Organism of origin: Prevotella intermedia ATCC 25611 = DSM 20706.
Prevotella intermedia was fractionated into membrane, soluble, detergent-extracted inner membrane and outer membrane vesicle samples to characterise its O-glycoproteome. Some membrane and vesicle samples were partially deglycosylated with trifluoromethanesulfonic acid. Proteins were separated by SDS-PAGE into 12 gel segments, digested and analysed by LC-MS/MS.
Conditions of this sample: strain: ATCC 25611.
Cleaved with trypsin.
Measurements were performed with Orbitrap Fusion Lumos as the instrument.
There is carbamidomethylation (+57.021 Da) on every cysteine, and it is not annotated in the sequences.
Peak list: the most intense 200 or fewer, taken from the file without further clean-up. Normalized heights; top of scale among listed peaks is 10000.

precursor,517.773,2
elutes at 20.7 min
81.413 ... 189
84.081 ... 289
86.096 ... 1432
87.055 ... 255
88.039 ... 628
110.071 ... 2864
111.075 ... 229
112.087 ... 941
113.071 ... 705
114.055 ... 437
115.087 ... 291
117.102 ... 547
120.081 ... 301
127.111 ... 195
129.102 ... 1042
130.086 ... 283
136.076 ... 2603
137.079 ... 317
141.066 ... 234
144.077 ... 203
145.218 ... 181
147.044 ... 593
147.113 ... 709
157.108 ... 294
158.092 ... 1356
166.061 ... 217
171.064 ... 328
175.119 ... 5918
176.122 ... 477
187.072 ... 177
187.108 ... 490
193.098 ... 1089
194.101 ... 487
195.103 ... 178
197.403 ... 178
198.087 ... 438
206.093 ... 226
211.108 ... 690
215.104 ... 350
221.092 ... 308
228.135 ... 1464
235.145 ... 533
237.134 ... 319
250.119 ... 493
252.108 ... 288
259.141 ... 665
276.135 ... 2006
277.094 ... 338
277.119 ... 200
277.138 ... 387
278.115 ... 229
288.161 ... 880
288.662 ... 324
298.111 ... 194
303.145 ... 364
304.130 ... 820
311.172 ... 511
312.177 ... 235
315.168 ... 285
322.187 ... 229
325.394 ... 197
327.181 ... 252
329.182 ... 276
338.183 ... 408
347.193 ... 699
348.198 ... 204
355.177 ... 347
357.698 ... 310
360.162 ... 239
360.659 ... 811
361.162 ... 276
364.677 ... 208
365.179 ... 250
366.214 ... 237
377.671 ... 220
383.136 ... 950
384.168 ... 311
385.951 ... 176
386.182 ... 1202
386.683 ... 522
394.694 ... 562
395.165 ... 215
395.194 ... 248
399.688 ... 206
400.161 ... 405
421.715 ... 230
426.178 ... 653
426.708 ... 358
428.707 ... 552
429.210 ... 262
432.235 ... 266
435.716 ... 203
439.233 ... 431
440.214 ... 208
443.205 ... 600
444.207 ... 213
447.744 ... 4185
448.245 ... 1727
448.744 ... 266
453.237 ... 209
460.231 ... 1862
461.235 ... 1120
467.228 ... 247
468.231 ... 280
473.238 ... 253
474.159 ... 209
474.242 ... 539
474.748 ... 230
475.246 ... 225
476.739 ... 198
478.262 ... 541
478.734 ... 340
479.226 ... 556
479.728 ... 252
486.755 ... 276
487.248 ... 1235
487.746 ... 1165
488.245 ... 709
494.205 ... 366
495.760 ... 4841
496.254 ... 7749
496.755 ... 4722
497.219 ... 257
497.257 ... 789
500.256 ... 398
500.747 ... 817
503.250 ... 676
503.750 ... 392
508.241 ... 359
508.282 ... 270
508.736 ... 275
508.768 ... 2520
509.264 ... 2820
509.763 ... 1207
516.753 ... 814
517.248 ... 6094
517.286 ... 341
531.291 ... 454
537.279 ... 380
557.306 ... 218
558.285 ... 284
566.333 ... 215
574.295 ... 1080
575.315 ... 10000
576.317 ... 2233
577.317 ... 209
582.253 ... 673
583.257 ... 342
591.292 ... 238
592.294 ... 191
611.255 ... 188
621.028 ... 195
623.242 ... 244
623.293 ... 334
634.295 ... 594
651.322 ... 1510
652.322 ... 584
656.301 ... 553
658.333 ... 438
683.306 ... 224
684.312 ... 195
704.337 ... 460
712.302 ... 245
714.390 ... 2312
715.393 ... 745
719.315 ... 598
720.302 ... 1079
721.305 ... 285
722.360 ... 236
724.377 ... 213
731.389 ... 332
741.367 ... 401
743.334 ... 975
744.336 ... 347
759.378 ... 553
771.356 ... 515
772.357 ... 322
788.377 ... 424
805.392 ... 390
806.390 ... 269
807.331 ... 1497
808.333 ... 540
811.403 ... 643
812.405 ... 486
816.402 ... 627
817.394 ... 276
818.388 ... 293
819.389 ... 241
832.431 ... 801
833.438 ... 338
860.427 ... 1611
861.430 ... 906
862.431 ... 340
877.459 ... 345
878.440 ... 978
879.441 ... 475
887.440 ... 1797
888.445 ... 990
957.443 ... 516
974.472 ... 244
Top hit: (+26)-NYRPTTTR [fairly high, 85%]
Modifications: an acetaldehyde adduct on the N-terminus; Calculated mass: 1033.5305 Da; Bond coverage: 7 of 7; Neutral mass: 1033.531 Da; Order not shown by the fragments: none
Peaks accounted for: y1 175.12 | y4 478.26 | y5 575.32 | y5(2+) 288.16 | y6(2+) 366.21 | y7(2+) 447.74 | b1 141.07 | b2 304.13 | b3 460.23 | b5 658.33 | b6 759.38 | b7 860.43 | y1-H2O 157.11 | y1-NH3 158.09 | y2-NH3 259.14 | y5-H2O 557.31 | y5-NH3 558.29 | y6-NH3 714.39 | y6-NH3(2+) 357.70 | y7-NH3 877.46 | y7-NH3(2+) 439.23 | b3-NH3 443.21 | b6-H2O 741.37 | b7-H2O(2+) 421.72 | a1 113.07 | a2 276.14 | a3 432.24 | a6 731.39 | a7 832.43 | parent-H2O(2+) 508.77 | parent-NH3(2+) 509.26 | Imm-N 87.06 | Imm-R-NH3 112.09 | Imm-Y 136.08 | Imm-Y 13C 137.08 | y1 13C 176.12 | a2 13C 277.14 | y5(2+) 13C 288.66 | b3-NH3 13C 444.21 | y7(2+) 13C 448.25 | y7(2+) 13C2 448.74 | b3 13C 461.24 | parent-NH3(2+) 13C 509.76 | y5 13C 576.32 | y5 13C2 577.32 | y6-NH3 13C 715.39 | a7 13C 833.44 | b7 13C 861.43 | b7 13C2 862.43